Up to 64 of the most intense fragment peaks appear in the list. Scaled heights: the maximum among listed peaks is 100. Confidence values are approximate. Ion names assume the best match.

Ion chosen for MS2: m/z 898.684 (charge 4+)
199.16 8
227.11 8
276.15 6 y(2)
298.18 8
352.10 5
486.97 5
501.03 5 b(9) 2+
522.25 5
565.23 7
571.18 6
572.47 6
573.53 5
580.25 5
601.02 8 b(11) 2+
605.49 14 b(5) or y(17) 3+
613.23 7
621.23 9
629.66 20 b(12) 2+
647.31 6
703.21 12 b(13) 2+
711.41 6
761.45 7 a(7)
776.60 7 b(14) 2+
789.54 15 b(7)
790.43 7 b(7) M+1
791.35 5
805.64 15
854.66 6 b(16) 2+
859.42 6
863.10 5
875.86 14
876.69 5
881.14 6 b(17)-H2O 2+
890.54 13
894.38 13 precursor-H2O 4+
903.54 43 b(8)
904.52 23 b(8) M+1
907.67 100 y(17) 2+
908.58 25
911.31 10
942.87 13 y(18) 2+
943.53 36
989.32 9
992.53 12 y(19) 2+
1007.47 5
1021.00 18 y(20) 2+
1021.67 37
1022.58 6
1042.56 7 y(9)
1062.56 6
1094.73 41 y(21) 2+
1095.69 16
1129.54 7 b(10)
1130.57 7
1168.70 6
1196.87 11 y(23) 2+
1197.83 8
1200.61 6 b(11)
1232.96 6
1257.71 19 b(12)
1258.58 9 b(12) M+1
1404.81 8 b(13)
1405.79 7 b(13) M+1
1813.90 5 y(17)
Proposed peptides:
#1 DGRLYAINPEAGFFGVAPGTSLDSNPNAM(ox)HSIEK	90%
PTMs: oxidation on M29; Theoretical neutral mass: 3590.7100 Da; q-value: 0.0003; Taxon: Ruminiclostridium cellulolyticum

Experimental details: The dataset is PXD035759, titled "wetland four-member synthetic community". Recorded for this sample: organism: Ruminiclostridium cellulolyticum + Desulfovibrio vulgaris + Methanospirillum hungatei + Methanosaeta concilii; strain: H10 + Hildenborough + JF-1 + GP6; material: cells (quad-culture cell pellet); medium: modified VM medium with 10 g/L cellulose. Protease used: trypsin. The mass spectrometer used was LTQ Orbitrap Elite, with HCD as the fragmentation method. Fragment masses are of low resolution, good to about 0.5 m/z.